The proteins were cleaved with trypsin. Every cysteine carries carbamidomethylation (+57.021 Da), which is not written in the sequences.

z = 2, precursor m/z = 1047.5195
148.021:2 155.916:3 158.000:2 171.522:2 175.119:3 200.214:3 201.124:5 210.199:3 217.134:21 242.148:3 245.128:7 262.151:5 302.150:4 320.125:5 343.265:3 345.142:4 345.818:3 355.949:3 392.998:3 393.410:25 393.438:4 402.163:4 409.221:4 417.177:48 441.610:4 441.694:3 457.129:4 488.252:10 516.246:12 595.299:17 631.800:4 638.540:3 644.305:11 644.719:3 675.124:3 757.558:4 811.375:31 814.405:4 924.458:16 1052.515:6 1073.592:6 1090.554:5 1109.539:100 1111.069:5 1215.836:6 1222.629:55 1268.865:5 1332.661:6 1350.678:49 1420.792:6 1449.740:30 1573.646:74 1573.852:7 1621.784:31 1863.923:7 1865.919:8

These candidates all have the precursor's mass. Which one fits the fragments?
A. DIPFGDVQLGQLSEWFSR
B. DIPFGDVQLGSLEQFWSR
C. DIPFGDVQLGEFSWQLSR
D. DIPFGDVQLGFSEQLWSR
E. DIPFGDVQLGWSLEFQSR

(A)
b and y ions matched in the spectrum: 13 for A, 10 for B, 9 for C, 9 for D and 9 for E.

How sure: firm
Labelled peaks:
175.119	y1
201.124	a2
217.134	int. PF-CO
242.148	int. QL
245.128	int. PF
262.151	y2
302.150	int. PFG
320.125	int. FGD
409.221	y3
417.177	int. PFGD
516.246	int. LSEW
595.299	y4
644.305	int. PFGDVQ
811.375	y6
924.458	y7
1052.515	y8
1109.539	y9
1222.629	y10
1332.661	y11-H2O
1350.678	y11
1449.740	y12
1621.784	y14
1865.919	y16